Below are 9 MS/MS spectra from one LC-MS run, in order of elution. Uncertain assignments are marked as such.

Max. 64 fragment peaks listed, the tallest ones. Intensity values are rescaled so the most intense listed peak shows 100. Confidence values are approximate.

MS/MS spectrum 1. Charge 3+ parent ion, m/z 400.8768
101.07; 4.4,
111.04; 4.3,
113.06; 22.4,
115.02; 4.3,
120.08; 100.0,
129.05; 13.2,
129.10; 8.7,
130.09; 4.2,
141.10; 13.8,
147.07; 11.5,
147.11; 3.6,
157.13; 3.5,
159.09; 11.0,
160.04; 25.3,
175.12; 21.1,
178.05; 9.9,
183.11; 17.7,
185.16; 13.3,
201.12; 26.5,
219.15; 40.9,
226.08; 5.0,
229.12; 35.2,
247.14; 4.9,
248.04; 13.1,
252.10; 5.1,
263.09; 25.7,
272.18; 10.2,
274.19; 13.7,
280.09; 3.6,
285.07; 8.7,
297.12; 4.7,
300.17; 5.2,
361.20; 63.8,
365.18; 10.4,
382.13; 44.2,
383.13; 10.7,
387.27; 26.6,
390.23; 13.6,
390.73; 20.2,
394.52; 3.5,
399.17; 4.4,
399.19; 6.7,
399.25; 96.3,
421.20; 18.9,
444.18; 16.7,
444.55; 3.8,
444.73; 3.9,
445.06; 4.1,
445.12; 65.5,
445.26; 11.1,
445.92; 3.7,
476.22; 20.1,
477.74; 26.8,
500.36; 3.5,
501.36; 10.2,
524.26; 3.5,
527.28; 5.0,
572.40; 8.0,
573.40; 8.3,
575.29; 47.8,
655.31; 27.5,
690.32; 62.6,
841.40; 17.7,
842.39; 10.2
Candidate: FVLWDQQHK 0.75; something unlisted 0.25
Peak assignments: 147.11 is y1 | 655.31 is y5 | 841.40 is y6 | 421.20 is y6 2+ | 477.74 is y7 2+ | 527.28 is y8 2+ | 247.14 is b2 | 129.10 is y1-H2O | 130.09 is y1-NH3 | 219.15 is a2 | 101.07 is imm Q | 120.08 is imm F | 159.09 is imm W

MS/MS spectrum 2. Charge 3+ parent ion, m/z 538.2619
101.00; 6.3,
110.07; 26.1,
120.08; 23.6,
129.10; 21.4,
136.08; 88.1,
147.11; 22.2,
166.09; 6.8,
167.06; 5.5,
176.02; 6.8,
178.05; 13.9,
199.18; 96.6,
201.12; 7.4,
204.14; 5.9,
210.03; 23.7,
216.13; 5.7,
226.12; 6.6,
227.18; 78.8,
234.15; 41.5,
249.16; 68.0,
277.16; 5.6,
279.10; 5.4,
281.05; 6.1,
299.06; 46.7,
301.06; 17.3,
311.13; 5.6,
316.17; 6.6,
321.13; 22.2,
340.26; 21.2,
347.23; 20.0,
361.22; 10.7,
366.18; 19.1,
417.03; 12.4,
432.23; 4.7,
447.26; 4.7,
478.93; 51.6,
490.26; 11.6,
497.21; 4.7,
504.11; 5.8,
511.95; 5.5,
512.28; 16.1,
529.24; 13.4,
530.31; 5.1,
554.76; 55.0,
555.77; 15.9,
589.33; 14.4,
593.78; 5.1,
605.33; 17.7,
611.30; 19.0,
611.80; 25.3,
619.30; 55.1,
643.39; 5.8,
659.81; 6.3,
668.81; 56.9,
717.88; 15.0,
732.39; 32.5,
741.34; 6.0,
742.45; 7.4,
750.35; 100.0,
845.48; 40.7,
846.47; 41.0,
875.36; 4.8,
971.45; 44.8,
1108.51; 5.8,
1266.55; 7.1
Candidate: LYDLHGDCSYVLSK 0.99
Mods: none
Share of listed intensity explained: 45%
Peak assignments: 147.11 is y1 | 234.15 is y2 | 347.23 is y3 | 971.45 is y9 | 1108.51 is y10 | 554.76 is y10 2+ | 611.30 is y11 2+ | 668.81 is y12 2+ | 750.35 is y13 2+ | 277.16 is b2 | 1266.55 is b11 | 129.10 is y1-H2O | 216.13 is y2-H2O | 659.81 is y12-H2O 2+ | 741.34 is y13-H2O 2+ | 249.16 is a2 | 366.18 is internal DLH | 529.24 is internal YDLH | 110.07 is imm H | 136.08 is imm Y | 611.80 is y11 2+ M+1

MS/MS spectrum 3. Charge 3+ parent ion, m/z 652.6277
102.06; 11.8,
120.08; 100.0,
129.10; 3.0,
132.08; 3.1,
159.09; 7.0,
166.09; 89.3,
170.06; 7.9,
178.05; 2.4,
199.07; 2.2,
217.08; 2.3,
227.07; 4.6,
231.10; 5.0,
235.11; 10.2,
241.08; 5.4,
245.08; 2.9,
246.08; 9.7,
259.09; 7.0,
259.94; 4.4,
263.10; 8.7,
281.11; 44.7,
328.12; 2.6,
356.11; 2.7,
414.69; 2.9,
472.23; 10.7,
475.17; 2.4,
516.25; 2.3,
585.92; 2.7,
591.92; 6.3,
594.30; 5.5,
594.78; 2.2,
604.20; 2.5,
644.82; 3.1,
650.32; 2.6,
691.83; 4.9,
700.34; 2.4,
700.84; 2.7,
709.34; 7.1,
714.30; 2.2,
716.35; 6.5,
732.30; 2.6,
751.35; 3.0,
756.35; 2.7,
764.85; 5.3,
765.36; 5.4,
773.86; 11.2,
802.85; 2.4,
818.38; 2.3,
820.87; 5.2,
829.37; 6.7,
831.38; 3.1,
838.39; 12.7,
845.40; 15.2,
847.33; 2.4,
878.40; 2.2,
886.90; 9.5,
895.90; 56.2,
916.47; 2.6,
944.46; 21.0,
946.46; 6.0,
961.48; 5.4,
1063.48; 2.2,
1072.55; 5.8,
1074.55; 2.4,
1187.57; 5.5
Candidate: WERPFEVKDTEEEDF 0.99
Mods: none
Share of listed intensity explained: 82%
Peak assignments: 166.09 is y1 | 281.11 is y2 | 820.87 is y13 2+ | 472.23 is b3 | 716.35 is b5 | 845.40 is b6 | 944.46 is b7 | 1072.55 is b8 | 1187.57 is b9 | 594.30 is b9 2+ | 644.82 is b10 2+ | 709.34 is b11 2+ | 773.86 is b12 2+ | 838.39 is b13 2+ | 895.90 is b14 2+ | 263.10 is y2-H2O | 414.69 is b6-NH3 2+ | 700.34 is b11-H2O 2+ | 764.85 is b12-H2O 2+ | 765.36 is b12-NH3 2+ | 829.37 is b13-H2O 2+ | 886.90 is b14-H2O 2+ | 916.47 is a7 | 199.07 is internal DT-H2O | 217.08 is internal DT | 227.07 is internal ED-H2O | 231.10 is internal TE | 241.08 is internal EE-H2O | 245.08 is internal ED | 259.09 is internal EE | 475.17 is internal DTEE | 102.06 is imm E | 120.08 is imm F | 159.09 is imm W | 700.84 is b11-H2O 2+ M+1

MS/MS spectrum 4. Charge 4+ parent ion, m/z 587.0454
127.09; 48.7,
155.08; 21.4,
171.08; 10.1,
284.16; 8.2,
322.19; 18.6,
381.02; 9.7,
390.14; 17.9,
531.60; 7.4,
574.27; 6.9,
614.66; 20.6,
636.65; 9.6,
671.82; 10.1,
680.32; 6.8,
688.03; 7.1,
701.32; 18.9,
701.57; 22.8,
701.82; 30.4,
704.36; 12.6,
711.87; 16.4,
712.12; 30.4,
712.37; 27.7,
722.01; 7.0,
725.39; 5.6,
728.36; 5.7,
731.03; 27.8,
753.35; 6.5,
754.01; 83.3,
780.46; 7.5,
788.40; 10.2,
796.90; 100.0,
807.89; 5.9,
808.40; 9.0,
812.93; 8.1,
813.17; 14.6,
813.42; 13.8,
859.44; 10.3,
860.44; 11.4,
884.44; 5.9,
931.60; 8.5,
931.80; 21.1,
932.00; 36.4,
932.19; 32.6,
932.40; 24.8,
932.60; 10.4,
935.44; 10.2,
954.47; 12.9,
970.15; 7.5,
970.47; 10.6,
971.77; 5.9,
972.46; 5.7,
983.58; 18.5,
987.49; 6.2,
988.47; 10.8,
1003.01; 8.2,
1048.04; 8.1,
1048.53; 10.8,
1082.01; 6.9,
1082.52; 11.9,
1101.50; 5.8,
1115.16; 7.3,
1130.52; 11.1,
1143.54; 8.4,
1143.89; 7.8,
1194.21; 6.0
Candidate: GPP(+15.99)GLPAH(+15.99)LDEELQATLHDFR 0.20; GPP(+15.99)GLP(+15.99)AHLDEELQATLHDFR 0.15; something unlisted 0.65
These differ only in where the modification sits.
Peak assignments for the leading candidate: 322.19 is y2 | 574.27 is y4 | 788.40 is y6 | 859.44 is y7 | 954.47 is y16 2+ | 636.65 is y16 3+ | 731.03 is y19 3+ | 155.08 is b2 | 987.49 is b10 | 970.47 is y8-NH3 | 127.09 is a2 | 860.44 is y7 M+1

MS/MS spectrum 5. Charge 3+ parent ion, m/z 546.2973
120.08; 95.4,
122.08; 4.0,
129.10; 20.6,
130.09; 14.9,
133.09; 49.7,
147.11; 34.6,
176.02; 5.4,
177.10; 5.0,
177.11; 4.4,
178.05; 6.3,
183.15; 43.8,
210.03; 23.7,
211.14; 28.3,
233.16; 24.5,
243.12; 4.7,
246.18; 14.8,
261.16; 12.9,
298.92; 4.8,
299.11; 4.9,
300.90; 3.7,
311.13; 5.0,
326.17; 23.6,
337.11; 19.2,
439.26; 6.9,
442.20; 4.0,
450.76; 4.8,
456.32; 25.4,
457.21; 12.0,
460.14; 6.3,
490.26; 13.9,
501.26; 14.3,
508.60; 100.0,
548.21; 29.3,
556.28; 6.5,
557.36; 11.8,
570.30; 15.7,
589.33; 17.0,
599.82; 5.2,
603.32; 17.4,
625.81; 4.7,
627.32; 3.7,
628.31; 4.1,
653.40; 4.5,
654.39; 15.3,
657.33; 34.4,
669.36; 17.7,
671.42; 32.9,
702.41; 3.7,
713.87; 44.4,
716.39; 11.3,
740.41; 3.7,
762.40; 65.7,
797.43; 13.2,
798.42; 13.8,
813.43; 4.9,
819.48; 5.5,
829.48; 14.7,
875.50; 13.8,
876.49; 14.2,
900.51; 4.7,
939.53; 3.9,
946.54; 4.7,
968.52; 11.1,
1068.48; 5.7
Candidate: no peptide assigned

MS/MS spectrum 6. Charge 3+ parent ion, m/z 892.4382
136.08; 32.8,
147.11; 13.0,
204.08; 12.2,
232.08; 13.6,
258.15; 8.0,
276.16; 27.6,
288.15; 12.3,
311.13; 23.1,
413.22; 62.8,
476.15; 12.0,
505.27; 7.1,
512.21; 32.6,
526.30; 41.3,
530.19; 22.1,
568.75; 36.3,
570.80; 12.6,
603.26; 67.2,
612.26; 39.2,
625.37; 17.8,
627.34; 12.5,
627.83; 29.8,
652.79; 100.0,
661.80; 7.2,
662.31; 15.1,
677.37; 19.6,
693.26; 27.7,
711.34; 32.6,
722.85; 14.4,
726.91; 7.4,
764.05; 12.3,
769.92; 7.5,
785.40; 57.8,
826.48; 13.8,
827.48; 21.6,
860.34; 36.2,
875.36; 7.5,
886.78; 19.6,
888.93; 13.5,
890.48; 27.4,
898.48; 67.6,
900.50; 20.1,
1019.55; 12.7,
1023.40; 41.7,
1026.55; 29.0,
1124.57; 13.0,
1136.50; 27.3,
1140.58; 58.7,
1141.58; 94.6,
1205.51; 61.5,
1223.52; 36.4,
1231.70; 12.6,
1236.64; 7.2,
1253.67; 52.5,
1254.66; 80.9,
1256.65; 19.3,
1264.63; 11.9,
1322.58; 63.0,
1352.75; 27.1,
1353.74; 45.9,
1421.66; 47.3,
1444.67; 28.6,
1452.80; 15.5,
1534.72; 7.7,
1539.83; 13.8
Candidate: RMPC(+57.02)AEDYLSVVLN(+0.98)QLC(+57.02)VLHEK 0.85; something unlisted 0.15
Mods: carbamidomethylation on C4, deamidation on N14 and carbamidomethylation on C17
Share of listed intensity explained: 74%
Peak assignments: 147.11 is y1 | 276.16 is y2 | 413.22 is y3 | 526.30 is y4 | 625.37 is y5 | 785.40 is y6 | 898.48 is y7 | 1026.55 is y8 | 1141.58 is y9 | 1254.66 is y10 | 627.83 is y10 2+ | 1353.74 is y11 | 677.37 is y11 2+ | 1452.80 is y12 | 726.91 is y12 2+ | 1539.83 is y13 | 288.15 is b2 | 860.34 is b7 | 1023.40 is b8 | 512.21 is b8 2+ | 1136.50 is b9 | 568.75 is b9 2+ | 1223.52 is b10 | 612.26 is b10 2+ | 1322.58 is b11 | 661.80 is b11 2+ | 1421.66 is b12 | 711.34 is b12 2+ | 1534.72 is b13 | 258.15 is y2-H2O | 505.27 is y8-NH3 2+ | 1236.64 is y10-H2O | 1205.51 is b10-H2O | 603.26 is b10-H2O 2+ | 652.79 is b11-H2O 2+ | 886.78 is precursor-NH3 3+ | 204.08 is internal C(+57.02)A-CO | 232.08 is internal C(+57.02)A | 476.15 is internal C(+57.02)AED | 136.08 is imm Y

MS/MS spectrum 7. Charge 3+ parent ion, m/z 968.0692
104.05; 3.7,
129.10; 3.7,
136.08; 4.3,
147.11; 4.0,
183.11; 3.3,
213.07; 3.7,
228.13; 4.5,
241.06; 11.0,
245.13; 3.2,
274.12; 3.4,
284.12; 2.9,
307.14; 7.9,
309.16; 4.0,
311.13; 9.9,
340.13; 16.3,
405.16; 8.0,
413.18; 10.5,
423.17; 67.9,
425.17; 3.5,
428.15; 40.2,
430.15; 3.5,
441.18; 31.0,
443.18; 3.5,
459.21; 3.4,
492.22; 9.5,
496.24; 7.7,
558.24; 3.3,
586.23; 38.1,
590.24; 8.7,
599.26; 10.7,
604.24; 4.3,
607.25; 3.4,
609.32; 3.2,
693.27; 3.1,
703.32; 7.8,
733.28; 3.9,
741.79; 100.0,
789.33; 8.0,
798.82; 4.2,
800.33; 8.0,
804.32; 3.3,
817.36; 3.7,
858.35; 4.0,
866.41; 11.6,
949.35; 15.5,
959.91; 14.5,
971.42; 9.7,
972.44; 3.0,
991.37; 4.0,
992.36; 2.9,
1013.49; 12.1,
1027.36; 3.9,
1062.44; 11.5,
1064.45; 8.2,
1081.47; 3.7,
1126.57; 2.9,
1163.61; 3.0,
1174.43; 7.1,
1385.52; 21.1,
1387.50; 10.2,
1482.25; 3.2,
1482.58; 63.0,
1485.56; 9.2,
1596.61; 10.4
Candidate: C(+39.99)PVTYGQC(+57.02)LMLNPPNFC(+57.02)EMDGQC(+57.02)K 0.75; something unlisted 0.25
Peak assignments: 147.11 is y1 | 307.14 is y2 | 492.22 is y4 | 607.25 is y5 | 1027.36 is y8 | 1174.43 is y9 | 1385.52 is y11 | 693.27 is y11 2+ | 1482.58 is y12 | 741.79 is y12 2+ | 1596.61 is y13 | 798.82 is y13 2+ | 241.06 is b2 | 340.13 is b3 | 441.18 is b4 | 604.24 is b5 | 789.33 is b7 | 949.35 is b8 | 1062.44 is b9 | 129.10 is y1-H2O | 425.17 is y7-H2O 2+ | 733.28 is y12-NH3 2+ | 423.17 is b4-H2O | 586.23 is b5-H2O | 213.07 is a2 | 413.18 is a4 | 228.13 is internal LN | 245.13 is internal LM | 274.12 is internal C(+57.02)L | 309.16 is internal NPP | 405.16 is internal C(+57.02)LM | 104.05 is imm M | 136.08 is imm Y

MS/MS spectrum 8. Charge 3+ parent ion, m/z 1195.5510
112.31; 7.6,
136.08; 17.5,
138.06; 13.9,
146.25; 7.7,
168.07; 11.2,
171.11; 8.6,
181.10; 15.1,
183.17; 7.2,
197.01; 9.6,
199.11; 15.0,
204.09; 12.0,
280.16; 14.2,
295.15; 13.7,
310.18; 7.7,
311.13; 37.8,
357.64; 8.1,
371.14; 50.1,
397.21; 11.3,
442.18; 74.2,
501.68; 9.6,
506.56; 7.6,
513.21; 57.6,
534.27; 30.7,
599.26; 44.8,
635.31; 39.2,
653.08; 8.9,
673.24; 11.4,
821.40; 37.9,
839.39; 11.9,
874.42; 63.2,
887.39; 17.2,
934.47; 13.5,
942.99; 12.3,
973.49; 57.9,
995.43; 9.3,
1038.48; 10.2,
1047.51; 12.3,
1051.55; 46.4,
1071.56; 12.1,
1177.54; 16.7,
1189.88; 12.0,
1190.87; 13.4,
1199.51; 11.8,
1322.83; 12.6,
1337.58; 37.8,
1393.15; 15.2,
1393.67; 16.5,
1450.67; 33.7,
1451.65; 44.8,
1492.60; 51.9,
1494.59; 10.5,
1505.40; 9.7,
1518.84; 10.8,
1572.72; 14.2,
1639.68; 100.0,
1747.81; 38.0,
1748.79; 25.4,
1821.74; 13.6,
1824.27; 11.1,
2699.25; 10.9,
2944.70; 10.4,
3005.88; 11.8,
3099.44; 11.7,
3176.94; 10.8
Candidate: C(+39.99)AVGAAC(+57.02)QPFHFYFPTPTVLC(+57.02)NEIWTHSYK 0.70; something unlisted 0.30
Peak assignments: 310.18 is y2 | 397.21 is y3 | 199.11 is y3 2+ | 534.27 is y4 | 635.31 is y5 | 821.40 is y6 | 934.47 is y7 | 1177.54 is y9 | 1337.58 is y10 | 1450.67 is y11 | 874.42 is y14 2+ | 973.49 is y16 2+ | 371.14 is b4 | 442.18 is b5 | 513.21 is b6 | 673.24 is b7 | 1492.60 is b13 | 1639.68 is b14 | 1038.48 is y17-NH3 2+ | 1189.88 is precursor-NH3 3+ | 171.11 is internal AV | 839.39 is internal PFHFYF | 136.08 is imm Y

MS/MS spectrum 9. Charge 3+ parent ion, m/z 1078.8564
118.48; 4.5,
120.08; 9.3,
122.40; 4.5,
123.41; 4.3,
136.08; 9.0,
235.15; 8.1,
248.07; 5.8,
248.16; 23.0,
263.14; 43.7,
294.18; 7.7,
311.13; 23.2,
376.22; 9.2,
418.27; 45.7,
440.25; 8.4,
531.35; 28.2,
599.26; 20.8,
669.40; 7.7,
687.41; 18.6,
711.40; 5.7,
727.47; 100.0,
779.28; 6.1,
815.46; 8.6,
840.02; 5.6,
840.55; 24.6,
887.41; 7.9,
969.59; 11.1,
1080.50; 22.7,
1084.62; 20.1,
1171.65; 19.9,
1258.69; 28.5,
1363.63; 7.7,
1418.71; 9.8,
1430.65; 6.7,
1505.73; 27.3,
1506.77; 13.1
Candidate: VYLPTIQSC(+57.02)WNYGFSC(+57.02)SSDELPVLGLTK 0.99
Mods: carbamidomethylation on C9 and carbamidomethylation on C16
Share of listed intensity explained: 77%
Peak assignments: 248.16 is y2 | 418.27 is y4 | 531.35 is y5 | 727.47 is y7 | 840.55 is y8 | 969.59 is y9 | 1084.62 is y10 | 1171.65 is y11 | 1258.69 is y12 | 1418.71 is y13 | 1505.73 is y14 | 263.14 is b2 | 376.22 is b3 | 687.41 is b6 | 815.46 is b7 | 669.40 is b6-H2O | 235.15 is a2 | 248.07 is internal SC(+57.02) | 440.25 is internal PTIQ | 120.08 is imm F | 136.08 is imm Y

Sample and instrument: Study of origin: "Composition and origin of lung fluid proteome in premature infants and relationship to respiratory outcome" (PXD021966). Material from Homo sapiens was analysed. Global proteomics of tracheal aspirate and plasma from intubated extremely premature infants with lung injury, to find the composition and origin of lung fluid proteins and candidate biomarkers of later respiratory outcome. This deposit contains tracheal aspirate and plasma runs from different infants. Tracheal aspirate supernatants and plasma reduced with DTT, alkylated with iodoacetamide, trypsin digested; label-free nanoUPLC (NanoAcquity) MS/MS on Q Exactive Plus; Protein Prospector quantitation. Sample conditions: material: tracheal aspirate; clinical group: intubated premature infant with lung injury. Digest: trypsin. Fragmented by HCD.